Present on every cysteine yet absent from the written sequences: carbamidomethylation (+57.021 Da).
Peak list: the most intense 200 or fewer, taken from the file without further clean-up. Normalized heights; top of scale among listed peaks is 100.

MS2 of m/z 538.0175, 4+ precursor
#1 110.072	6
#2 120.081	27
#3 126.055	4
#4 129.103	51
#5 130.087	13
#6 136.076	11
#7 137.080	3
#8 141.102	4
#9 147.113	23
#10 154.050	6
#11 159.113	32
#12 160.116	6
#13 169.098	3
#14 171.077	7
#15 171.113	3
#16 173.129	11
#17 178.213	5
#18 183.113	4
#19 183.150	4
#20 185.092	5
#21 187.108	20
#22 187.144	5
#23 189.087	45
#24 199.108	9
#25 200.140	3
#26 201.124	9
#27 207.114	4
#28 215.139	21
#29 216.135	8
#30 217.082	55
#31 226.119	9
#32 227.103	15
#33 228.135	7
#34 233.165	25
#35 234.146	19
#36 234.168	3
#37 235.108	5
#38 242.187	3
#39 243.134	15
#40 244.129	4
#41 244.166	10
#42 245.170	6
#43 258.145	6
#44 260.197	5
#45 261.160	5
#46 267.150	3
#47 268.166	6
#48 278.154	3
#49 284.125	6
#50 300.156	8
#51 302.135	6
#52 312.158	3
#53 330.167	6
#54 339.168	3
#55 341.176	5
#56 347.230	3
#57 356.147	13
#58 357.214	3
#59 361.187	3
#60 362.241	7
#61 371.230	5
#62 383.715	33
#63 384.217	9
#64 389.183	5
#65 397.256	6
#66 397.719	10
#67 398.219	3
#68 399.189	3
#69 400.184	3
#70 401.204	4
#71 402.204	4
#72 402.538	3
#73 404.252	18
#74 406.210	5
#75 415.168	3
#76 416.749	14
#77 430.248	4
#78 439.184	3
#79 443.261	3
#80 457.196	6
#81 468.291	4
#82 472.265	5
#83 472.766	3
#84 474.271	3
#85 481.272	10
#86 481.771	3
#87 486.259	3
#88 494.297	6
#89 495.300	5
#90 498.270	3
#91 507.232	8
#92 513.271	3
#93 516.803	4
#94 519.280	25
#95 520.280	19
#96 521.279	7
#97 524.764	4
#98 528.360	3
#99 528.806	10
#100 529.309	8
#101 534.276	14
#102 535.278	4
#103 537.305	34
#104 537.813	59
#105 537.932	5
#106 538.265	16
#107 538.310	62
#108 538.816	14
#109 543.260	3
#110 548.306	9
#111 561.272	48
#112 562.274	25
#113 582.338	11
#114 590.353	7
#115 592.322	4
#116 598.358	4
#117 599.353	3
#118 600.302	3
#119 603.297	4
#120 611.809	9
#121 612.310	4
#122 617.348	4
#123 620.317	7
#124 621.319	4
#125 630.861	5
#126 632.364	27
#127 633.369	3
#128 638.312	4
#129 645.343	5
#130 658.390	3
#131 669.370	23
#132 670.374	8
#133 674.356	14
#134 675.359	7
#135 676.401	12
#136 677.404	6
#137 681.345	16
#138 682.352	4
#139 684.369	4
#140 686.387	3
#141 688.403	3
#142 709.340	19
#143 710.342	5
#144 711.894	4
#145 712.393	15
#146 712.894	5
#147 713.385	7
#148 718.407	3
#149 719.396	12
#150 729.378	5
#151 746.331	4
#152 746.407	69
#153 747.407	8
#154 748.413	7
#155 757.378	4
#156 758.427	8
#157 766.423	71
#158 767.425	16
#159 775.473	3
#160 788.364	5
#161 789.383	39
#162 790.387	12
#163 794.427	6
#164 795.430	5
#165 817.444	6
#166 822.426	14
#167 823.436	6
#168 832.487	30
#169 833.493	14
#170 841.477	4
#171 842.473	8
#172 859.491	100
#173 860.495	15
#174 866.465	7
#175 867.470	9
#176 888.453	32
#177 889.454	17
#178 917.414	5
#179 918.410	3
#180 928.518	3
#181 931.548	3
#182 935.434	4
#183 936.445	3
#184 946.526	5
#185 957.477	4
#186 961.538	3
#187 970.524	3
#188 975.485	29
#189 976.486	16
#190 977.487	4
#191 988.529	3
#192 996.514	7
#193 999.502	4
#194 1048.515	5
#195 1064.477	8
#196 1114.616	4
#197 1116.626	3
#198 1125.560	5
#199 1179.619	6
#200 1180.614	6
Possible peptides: unidentified

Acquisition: Organism: Borreliella burgdorferi.